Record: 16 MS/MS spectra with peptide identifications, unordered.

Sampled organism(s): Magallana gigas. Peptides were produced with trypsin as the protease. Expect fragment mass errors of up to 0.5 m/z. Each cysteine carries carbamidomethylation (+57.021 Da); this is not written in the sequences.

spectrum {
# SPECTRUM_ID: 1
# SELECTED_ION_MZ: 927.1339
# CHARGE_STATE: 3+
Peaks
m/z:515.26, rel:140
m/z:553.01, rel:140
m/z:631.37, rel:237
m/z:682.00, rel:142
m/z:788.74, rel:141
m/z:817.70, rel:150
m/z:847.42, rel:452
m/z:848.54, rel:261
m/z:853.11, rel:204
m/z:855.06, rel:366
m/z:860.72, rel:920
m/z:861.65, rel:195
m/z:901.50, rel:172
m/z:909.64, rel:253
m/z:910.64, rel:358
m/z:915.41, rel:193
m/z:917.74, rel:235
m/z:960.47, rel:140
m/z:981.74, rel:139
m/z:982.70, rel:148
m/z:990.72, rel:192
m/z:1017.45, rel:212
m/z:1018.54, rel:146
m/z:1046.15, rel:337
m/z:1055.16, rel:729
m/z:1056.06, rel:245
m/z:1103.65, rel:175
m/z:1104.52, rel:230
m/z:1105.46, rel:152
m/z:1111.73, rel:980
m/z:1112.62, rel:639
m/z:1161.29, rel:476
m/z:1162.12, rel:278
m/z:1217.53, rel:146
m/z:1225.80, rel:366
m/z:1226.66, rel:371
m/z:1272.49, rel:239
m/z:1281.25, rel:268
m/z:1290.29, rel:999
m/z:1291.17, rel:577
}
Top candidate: TVEEVLEQFKVDEESGLTDEQVKK 0.99
Peak labels: y22^2 1290.29; y19^2 1111.73; y22^3 860.72; y18^2 1055.16; y20^2 1161.29; y7 847.42; y21^2 1225.80; b16^2 910.64; y22-H2O^2 1281.25; y7 13C 848.54; y5 631.37; y10 1104.52; y9 or b18^2 1017.45; y15^2 853.11; y17^2 990.72; b16-H2O^2 901.50; y10 13C 1105.46; y21^3 817.70; y12^2 682.00; y14^2 788.74; y10^2 553.01; y8 960.47

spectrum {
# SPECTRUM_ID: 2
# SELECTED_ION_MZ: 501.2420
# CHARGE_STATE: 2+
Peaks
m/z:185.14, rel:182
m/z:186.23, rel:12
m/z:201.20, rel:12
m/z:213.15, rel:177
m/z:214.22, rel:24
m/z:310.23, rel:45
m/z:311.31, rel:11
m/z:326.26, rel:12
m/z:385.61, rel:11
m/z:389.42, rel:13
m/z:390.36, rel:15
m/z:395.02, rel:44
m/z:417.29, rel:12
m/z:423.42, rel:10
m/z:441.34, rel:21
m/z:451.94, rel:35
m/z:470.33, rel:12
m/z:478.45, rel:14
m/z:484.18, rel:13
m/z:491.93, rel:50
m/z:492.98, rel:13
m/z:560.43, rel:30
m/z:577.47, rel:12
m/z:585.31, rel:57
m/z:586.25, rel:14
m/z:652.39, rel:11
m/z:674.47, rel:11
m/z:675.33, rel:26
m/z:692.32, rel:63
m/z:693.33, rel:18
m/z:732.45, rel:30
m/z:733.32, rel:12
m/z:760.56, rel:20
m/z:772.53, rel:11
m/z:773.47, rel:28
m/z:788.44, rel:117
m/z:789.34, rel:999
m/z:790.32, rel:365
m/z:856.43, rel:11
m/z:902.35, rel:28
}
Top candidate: VIGFCDYK 0.99
Peak labels: y6 789.34; y6 13C 790.32; a2 185.14; b2 213.15; b6 692.32; y4 585.31; y2 310.23; y7^2 451.94; y5 732.45; y7 902.35; b6-NH3 675.33; b6 13C 693.33; y4 13C 586.25; y5 13C 733.32; b4 417.29

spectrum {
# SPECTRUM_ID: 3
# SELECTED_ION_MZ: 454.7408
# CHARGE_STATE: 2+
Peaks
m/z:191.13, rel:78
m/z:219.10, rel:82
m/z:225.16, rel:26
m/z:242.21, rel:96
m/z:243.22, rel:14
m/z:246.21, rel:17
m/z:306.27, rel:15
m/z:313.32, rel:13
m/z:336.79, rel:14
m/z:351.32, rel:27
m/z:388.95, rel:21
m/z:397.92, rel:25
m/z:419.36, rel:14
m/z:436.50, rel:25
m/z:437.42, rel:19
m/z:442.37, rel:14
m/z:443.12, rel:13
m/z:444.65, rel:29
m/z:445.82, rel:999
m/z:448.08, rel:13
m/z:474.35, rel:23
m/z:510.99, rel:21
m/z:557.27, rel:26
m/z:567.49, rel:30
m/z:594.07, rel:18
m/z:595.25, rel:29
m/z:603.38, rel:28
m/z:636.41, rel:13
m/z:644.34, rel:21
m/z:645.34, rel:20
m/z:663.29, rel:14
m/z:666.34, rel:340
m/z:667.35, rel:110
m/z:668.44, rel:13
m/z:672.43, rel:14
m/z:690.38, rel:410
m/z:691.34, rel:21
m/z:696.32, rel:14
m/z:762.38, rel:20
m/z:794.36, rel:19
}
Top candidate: AFSEVEVK 0.99
Peak labels: precursor-H2O^2 445.82; y6 690.38; b2 219.10; a2 191.13; y5 603.38; y4 474.35; y6 13C 691.34; b7 762.38; y2 246.21; b6 663.29

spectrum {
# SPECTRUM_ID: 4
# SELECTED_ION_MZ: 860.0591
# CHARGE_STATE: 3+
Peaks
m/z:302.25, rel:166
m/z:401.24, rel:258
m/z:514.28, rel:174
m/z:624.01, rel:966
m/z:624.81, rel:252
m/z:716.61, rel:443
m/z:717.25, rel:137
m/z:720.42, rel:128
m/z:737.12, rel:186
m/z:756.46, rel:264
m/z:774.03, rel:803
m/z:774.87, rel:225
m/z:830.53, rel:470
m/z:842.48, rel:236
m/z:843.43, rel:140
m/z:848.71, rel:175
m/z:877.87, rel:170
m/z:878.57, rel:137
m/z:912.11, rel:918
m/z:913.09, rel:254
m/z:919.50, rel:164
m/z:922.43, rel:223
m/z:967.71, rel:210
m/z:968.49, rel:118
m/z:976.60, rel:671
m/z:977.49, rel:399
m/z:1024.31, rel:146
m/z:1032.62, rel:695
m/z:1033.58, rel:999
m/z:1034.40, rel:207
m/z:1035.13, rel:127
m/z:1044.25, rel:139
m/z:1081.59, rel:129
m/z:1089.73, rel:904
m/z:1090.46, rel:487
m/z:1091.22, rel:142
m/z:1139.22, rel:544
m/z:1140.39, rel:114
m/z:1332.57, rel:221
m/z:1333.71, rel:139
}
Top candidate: DWVILEYLDGQPYGSHCGSEPR 0.99
Peak labels: y11^2 624.01; y16^2 912.11; y19^2 or b19^2 1089.73; y14^2 774.03; b8 1032.62; y17^2 976.60; y20^2 1139.22; y15^2 830.53; y13^2 716.61; b6 756.46; y3 or b3 401.24; y7 842.48; b11 1332.57; b4 514.28; b2 302.25; b7 919.50; y7 13C 843.43; b11 13C 1333.71

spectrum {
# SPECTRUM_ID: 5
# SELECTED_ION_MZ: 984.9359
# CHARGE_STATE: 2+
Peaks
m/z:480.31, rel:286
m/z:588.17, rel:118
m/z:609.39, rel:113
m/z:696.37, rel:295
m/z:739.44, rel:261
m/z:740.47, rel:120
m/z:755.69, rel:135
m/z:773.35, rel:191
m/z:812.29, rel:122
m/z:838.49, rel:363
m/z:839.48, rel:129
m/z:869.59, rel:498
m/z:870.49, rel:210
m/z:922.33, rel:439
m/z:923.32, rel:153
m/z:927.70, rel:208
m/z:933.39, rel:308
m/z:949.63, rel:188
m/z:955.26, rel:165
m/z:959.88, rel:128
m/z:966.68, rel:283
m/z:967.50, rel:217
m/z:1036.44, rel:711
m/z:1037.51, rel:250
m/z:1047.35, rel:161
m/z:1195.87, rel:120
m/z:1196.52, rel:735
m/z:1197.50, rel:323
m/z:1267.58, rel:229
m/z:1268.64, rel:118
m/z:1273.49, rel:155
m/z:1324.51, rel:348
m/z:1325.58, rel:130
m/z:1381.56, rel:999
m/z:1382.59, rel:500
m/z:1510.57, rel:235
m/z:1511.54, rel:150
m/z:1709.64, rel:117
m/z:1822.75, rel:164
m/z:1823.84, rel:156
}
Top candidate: MVDLEGGACGGPESEGYLK 0.99
Peak labels: y14 1381.56; y11 1196.52; y10 1036.44; y14 13C 1382.59; y8 922.33; y13 1324.51; y11 13C 1197.50; b9 933.39; y6 696.37; y4 480.31; y10 13C 1037.51; y15 1510.57; y12 1267.58; b8 773.35; b18 1822.75; b11 1047.35; b18 13C 1823.84; b13 1273.49; y8 13C 923.32; y15 13C 1511.54; y15^2 755.69; y13 13C 1325.58; y16^2 812.29; y12 13C 1268.64; b5 588.17; b17 1709.64; y5 609.39

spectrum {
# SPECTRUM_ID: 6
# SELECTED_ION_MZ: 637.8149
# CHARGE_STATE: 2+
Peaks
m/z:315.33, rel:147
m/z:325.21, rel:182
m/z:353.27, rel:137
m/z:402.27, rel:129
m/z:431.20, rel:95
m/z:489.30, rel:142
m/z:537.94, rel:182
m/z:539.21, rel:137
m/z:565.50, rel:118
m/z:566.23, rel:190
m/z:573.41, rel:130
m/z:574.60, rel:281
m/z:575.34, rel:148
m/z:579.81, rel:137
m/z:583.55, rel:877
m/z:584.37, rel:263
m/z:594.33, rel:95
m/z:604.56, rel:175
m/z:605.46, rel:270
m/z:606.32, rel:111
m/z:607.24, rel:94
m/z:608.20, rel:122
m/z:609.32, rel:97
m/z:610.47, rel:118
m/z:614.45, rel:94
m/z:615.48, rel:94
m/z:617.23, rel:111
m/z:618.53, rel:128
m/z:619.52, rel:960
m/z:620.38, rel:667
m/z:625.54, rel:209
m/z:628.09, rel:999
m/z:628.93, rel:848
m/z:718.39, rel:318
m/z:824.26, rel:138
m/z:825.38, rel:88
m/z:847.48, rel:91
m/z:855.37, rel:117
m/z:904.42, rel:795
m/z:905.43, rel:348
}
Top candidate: EAGIGETQSSPAK 0.99
Peak labels: y9 904.42; y9 13C 905.43; y7 718.39; y11^2 537.94; y3 315.33; y5 489.30; b4-H2O 353.27; b6-H2O 539.21; y12^2 573.41; y4 402.27; b9-H2O 855.37; y6 617.23; y8 847.48

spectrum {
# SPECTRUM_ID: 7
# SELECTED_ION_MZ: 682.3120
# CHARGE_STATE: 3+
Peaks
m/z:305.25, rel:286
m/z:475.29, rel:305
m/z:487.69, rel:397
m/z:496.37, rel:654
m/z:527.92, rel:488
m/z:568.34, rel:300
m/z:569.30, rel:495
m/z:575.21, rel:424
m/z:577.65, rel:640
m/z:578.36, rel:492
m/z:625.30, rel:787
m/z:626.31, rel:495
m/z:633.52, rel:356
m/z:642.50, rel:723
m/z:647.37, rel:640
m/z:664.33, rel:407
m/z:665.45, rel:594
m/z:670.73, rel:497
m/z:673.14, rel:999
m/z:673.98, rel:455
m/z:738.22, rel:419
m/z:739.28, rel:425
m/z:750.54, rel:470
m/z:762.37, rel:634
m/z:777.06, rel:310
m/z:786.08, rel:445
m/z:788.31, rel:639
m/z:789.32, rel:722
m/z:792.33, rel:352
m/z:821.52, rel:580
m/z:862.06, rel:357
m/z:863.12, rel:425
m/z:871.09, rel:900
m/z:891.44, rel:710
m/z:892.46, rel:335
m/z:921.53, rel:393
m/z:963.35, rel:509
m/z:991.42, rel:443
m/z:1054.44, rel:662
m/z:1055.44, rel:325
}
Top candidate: DYRNDQAQYEDTAAVTGK 0.99
Peak labels: b15^2 871.09; b10^2 642.50; y9 891.44; y10 1054.44; b8^2 496.37; y7 647.37; b9^2 577.65; y8 762.37; b14^2 821.52; y10^2 527.92; b12^2 750.54; b13^2 786.08; b8 991.42; b5 664.33; b16^2 921.53; b6 792.33; y9 13C 892.46; y10 13C 1055.44; y5 475.29; y3 305.25

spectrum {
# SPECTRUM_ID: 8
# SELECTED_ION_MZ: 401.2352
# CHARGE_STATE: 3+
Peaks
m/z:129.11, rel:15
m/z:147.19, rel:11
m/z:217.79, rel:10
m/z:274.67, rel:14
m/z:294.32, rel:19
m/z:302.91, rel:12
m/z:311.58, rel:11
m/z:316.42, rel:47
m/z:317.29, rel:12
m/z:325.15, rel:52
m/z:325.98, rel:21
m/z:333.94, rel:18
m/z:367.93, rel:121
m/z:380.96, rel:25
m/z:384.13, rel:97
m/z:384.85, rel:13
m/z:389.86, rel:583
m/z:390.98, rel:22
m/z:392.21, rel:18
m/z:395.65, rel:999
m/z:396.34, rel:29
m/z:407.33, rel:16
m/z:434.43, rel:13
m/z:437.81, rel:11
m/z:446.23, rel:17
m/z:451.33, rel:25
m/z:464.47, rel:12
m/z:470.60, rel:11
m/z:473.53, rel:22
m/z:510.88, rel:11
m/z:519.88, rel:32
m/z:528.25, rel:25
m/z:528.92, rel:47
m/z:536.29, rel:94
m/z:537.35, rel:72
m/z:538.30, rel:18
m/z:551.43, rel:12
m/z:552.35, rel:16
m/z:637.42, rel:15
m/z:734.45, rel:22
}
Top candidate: KKPNPTELFK 0.99
Peak labels: precursor-H2O^3 395.65; y6^2 367.93; y4 536.29; b4-NH3 451.33; y6 734.45; y8^2 473.53

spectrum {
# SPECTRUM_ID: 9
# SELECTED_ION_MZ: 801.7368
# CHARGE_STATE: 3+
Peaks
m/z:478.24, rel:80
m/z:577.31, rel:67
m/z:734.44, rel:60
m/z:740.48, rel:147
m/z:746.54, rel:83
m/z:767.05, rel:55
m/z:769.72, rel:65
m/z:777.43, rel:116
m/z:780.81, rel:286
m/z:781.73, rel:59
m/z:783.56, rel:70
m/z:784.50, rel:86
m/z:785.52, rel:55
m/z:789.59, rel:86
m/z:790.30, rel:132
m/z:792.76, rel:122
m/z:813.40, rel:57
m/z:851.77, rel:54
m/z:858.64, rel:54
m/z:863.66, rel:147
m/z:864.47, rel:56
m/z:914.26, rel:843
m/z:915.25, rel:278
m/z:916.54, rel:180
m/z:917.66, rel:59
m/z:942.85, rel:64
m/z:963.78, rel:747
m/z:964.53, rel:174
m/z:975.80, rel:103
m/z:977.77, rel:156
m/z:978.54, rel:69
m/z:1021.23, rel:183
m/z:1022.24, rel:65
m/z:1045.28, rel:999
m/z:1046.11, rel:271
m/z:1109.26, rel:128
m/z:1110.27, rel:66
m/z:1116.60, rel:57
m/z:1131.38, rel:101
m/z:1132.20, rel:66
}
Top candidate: DAGAYVTTSESMLLALVGGASHPR 0.90
Peak labels: y20^2 1045.28; y18^2 914.26; y19^2 963.78; y17^2 863.66; y22^2 1109.26; b5 478.24; b6 577.31; y15^2 769.72

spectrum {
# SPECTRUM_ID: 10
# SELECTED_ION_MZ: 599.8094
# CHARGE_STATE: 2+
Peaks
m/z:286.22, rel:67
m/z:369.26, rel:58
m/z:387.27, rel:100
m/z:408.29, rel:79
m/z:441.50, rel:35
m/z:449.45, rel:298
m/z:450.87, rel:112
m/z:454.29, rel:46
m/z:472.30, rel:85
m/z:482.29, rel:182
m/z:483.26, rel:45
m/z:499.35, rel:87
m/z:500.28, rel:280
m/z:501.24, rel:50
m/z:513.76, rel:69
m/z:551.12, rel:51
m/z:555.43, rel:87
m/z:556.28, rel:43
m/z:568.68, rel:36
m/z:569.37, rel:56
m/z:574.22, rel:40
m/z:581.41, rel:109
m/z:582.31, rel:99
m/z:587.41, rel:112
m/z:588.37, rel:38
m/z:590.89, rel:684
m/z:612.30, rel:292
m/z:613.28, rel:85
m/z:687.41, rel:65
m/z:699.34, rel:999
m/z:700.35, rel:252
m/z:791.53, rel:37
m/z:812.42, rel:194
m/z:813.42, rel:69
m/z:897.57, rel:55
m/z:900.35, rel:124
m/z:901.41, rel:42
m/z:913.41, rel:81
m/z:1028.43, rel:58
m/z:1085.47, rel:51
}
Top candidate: LGDTISGFFGGK 0.99
Peak labels: y7 699.34; precursor-H2O^2 590.89; y6 612.30; b5 500.28; y7 13C 700.35; y8 812.42; b5-H2O 482.29; b6 587.41; b4 387.27; y5 555.43; a5 472.30; y6 13C 613.28; y9 913.41; y4 408.29; y8 13C 813.42; b3 286.22; y10 1028.43; b4-H2O 369.26; b6-H2O 569.37; y11 1085.47; b5 13C 501.24; b5-H2O 13C 483.26; y5 13C 556.28; b6 13C 588.37; b8 791.53

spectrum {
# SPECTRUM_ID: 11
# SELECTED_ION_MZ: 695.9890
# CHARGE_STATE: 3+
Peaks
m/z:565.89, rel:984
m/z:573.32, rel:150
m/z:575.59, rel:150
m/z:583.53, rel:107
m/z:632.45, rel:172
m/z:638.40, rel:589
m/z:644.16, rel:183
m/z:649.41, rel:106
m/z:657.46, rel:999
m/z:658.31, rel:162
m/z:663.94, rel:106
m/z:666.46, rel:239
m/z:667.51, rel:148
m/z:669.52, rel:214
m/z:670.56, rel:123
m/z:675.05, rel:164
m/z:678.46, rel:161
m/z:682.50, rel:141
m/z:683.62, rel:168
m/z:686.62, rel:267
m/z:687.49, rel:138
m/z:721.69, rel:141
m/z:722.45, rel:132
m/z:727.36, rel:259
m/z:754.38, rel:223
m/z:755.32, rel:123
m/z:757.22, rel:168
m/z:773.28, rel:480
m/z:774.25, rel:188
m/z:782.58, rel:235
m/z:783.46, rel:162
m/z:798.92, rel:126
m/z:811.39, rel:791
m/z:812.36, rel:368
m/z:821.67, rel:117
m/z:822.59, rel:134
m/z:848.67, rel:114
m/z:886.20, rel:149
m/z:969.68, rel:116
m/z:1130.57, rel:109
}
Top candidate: GEEQEAEFQNLGGPYYVR 0.90
Peak labels: y11^2 657.46; y7 811.39; b11^2 638.40; b7 773.28; y7 13C 812.36; y6 754.38; b7 13C 774.25; b6 644.16; y15^2 886.20

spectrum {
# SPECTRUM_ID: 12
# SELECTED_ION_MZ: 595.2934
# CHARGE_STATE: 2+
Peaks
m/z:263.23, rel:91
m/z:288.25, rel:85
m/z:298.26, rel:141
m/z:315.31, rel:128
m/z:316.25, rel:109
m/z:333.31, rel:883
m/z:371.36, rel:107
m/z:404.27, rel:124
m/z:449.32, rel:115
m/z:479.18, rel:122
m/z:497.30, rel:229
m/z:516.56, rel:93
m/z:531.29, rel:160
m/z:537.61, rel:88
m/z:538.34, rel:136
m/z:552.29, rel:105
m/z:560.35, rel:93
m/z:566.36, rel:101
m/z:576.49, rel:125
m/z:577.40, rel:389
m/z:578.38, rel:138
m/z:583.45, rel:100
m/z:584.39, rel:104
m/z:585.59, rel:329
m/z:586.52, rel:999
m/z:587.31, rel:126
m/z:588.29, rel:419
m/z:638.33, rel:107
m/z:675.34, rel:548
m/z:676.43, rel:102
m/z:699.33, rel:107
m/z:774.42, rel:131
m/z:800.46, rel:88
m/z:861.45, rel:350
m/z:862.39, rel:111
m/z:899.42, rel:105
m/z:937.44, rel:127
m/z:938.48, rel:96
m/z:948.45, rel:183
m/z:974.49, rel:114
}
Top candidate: NTLSVSGPGDSR 0.99
Peak labels: precursor-H2O^2 586.52; y7 675.34; y6 588.29; y9 861.45; b5-H2O 497.30; y5 531.29; y11^2 538.34; y8 774.42; y10 974.49; y9 13C 862.39; b6-H2O 584.39; y7 13C 676.43

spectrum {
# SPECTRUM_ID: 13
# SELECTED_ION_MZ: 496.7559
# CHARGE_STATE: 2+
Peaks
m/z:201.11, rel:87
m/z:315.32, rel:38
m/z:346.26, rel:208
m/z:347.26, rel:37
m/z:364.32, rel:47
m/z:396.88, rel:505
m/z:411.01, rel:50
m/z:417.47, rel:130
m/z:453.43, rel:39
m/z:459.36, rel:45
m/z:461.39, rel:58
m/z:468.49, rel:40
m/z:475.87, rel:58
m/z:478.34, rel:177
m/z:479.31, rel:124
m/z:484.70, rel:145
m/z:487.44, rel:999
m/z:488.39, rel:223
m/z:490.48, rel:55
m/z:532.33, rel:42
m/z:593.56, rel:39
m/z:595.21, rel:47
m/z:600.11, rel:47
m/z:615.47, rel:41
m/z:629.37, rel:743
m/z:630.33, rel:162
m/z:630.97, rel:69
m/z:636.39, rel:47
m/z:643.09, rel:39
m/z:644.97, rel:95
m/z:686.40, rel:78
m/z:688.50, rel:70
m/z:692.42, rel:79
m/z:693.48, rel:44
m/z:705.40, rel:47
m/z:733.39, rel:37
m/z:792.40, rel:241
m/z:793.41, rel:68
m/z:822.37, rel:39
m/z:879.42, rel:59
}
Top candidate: LSYPEVER 0.98
Peak labels: precursor-H2O^2 487.44; y5 629.37; y6^2 396.88; y6 792.40; b3-H2O 346.26; y5 13C 630.33; b2 201.11; y6 13C 793.41; y7 879.42; b4 461.39; b3 364.32; y4 532.33; y5^2 315.32

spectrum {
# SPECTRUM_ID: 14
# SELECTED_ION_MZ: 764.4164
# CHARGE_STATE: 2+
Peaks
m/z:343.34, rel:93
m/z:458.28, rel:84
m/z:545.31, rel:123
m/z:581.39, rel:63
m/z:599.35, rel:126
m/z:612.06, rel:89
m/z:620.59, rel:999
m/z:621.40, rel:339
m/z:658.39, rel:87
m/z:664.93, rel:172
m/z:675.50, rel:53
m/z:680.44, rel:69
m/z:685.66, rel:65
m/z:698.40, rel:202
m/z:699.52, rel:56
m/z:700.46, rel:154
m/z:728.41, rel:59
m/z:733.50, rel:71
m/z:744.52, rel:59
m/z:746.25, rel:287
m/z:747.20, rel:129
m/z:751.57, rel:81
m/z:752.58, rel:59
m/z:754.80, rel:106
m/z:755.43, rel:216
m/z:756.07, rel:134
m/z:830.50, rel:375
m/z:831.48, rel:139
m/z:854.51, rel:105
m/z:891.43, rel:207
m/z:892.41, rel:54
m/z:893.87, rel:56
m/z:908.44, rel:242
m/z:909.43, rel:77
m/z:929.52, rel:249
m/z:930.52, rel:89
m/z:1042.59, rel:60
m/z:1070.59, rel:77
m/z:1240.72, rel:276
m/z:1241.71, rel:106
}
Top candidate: TGEPTLVATLSDPVK 0.99
Peak labels: y12^2 620.59; y8 830.50; y12 1240.72; y9 929.52; precursor-H2O^2 755.43; b7 698.40; y8 13C 831.48; b6 599.35; y5 545.31; y12 13C 1241.71; y3 343.34; y12-H2O^2 612.06; y9 13C 930.52; y6 658.39; y4 458.28; b11 1070.59; b7-H2O 680.44; y13^2 685.66; b6-H2O 581.39; b7 13C 699.52

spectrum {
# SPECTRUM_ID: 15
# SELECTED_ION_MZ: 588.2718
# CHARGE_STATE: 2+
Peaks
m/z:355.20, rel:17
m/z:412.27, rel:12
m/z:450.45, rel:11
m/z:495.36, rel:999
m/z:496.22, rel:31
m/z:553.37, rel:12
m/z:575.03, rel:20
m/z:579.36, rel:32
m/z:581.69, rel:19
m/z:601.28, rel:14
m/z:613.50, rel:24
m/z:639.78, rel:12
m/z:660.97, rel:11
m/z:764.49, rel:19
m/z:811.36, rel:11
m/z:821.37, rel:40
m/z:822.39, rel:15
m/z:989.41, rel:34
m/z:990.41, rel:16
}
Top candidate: ADPAGYFSGYK 0.90
Peak labels: y9^2 495.36; y7 821.37; y9 989.41; precursor-H2O^2 579.36; y9 13C 990.41; y7 13C 822.39

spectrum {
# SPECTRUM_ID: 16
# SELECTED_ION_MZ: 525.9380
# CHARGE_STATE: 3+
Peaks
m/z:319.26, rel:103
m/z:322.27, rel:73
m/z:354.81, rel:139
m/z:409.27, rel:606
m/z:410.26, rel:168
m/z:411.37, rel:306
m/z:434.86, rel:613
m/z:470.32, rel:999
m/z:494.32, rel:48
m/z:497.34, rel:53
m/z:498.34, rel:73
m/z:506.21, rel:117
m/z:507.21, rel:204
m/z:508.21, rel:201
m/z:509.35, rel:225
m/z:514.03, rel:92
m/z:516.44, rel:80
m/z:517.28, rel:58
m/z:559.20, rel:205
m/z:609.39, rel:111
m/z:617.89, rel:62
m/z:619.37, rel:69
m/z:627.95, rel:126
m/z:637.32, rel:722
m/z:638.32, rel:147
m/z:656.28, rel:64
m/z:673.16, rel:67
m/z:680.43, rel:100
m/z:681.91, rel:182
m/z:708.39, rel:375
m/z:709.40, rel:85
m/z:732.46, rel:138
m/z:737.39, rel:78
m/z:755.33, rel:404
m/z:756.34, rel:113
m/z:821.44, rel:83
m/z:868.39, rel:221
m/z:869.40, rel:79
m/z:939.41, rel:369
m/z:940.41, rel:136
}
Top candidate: SENDLPVLAIDSFR 0.99
Peak labels: b9^2 470.32; y5 637.32; b8^2 434.86; y3 409.27; b7 755.33; y6 708.39; b9 939.41; y7^2 411.37; y9^2 509.35; b8 868.39; b5 559.20; y4-NH3 507.21; y3 13C 410.26; y5 13C 638.32; y6^2 354.81; b9 13C 940.41; b12^2 627.95; y4-H2O 506.21; b7 13C 756.34; y5^2 319.26; y12^2 680.43; y6 13C 709.40; y7 821.44; b8 13C 869.40; b7-H2O 737.39; y2 322.27; b6 656.28